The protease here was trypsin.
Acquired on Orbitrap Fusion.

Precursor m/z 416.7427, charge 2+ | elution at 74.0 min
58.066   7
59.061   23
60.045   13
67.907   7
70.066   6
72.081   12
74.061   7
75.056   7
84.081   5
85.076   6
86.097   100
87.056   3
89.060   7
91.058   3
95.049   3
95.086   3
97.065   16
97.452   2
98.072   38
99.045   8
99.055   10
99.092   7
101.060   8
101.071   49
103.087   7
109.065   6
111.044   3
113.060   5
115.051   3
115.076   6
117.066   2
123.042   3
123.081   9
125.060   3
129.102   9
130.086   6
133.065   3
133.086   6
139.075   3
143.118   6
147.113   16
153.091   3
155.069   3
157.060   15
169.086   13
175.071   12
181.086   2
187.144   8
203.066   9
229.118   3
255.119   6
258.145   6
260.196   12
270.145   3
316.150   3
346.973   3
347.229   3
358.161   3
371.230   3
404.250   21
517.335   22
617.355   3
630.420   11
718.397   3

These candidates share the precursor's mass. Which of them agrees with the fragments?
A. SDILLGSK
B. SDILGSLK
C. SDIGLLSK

Which one? B, SDILGSLK. Per candidate, the matched b and y ions number 6 for A, 8 for B and 6 for C.

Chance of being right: 99%
Identified fragments: 147.113 -> y_1 | 260.196 -> y_2 | 347.229 -> y_3 | 404.250 -> y_4 | 517.335 -> y_5 | 630.420 -> y_6 | 203.066 -> b_2 | 316.150 -> b_3 | 129.102 -> y_1-H2O | 130.086 -> y_1-NH3 | 60.045 -> a_1 | 175.071 -> a_2 | 258.145 -> int LGS | 371.230 -> int ILGS | 84.081 -> imm(K-NH3) | 86.097 -> imm(L/I)